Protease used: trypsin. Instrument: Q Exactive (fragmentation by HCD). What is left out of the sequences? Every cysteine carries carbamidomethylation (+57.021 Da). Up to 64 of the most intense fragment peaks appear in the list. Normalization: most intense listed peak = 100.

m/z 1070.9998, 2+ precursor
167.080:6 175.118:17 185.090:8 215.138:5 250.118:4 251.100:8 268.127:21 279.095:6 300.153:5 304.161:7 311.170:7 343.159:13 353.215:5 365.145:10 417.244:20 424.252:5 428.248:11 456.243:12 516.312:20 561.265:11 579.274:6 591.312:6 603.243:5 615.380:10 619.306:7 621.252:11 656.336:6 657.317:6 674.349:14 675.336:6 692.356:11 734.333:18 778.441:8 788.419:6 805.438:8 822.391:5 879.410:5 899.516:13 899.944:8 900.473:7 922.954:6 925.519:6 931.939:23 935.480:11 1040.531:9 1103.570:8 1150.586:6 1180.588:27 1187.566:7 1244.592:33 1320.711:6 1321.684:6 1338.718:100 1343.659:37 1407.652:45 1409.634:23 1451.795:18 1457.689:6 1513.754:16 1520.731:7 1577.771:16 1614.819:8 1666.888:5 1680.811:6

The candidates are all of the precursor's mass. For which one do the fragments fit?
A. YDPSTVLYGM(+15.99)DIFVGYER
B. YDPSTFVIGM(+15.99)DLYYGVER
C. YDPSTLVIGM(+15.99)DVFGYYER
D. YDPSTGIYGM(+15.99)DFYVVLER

D: YDPSTGIYGM(+15.99)DFYVVLER.

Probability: 99%
Marked peaks:
175.118	y1
251.100	a2
279.095	b2
304.161	y2
343.159	int. PSTG
417.244	y3
456.243	int. PSTGI
516.312	y4
603.243	b6-H2O
615.380	y5
619.306	int. PSTGIY
621.252	b6
734.333	b7
778.441	y6
899.944	y16-CH4SO^2
922.954	y16-H2O^2
925.519	y7
931.939	y16^2
1040.531	y8
1180.588	y10-CH4SO
1187.566	y9
1244.592	y10
1343.659	y11-CH4SO
1407.652	y11
1513.754	y13-CH4SO
1520.731	y12
1577.771	y13